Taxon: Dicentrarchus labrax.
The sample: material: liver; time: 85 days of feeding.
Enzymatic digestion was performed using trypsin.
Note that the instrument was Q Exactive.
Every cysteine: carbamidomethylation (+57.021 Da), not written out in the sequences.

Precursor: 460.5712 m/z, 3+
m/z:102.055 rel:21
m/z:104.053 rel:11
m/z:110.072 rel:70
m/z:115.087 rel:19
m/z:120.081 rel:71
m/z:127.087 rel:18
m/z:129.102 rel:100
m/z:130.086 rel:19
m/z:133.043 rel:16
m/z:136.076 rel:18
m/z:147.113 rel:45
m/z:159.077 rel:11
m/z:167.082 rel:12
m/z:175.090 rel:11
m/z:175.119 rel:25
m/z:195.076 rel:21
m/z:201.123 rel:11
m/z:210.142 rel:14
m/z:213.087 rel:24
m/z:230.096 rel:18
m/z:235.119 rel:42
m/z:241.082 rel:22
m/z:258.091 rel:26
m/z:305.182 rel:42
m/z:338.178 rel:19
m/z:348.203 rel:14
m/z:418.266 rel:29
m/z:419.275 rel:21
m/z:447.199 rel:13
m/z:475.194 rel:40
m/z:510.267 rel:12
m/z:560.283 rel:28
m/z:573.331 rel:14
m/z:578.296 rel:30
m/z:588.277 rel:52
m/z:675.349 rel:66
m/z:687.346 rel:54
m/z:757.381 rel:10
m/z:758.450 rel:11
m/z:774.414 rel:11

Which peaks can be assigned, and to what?
- 147.113: y1
- 305.182: y3
- 418.266: y4
- 578.296: y5
- 675.349: y6
- 338.178: y6²⁺
- 774.414: y7
- 129.102: y1-H2O
- 130.086: y1-NH3
- 201.123: y4-NH3²⁺
- 560.283: y5-H2O
- 241.082: b2-H2O
- 475.194: b4-H2O
- 588.277: b5-H2O
- 687.346: b6-H2O
- 102.055: a1
- 159.077: int(GT)
- 230.096: int(PC-CO)
- 235.119: int(PH)
- 258.091: int(PC)
- 348.203: int(PHI)
- 110.072: imm. H
- 133.043: imm. C(cam)

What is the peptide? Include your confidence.
EEPHIVPCIGTK
ID confidence: confident, 99%

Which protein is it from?
Cytochrome c oxidase subunit 5B, mitochondrial (LOC127376010, A0A8P4GI33), residues 81 to 92.